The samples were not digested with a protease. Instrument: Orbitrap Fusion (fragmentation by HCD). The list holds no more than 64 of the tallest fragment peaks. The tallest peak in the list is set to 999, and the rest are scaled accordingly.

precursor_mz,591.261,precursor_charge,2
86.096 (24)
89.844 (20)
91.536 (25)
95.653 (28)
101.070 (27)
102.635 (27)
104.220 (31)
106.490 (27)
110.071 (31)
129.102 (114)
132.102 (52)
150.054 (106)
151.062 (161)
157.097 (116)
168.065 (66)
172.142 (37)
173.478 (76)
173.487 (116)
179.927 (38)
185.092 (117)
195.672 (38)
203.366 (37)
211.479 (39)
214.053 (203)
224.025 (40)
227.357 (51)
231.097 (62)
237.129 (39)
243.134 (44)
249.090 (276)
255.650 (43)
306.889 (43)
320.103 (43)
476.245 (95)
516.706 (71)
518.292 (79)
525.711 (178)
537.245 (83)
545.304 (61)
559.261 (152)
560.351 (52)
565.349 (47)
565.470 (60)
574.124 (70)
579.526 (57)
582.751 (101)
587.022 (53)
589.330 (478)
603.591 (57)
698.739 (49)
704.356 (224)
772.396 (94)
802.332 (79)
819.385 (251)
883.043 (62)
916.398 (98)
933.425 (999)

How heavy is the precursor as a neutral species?
1180.507 Da [(m/z − 1.00728) × 2].

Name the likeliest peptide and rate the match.
TM[Oxidation]NDDARTEL
ID confidence: 99%

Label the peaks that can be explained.
imm. L/I	86.10
y1	132.10
b2-CH4SO	185.09
internal TE	231.10
y2-H2O	243.13
b2	249.09
b9-H2O(2+)	516.71
y4	518.29
b9(2+)	525.71
precursor-CH4SO(2+)	559.26
y5	589.33
y6	704.36
y7	819.39
y8-NH3	916.40
y8	933.43

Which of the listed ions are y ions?
y1, y4, y5, y6, y7 and y8.

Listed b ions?
b2 and b9.

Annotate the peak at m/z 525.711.
m/z 525.711 corresponds to b9(2+), i.e. the first 9 residues (TMNDDARTE), charge 2+.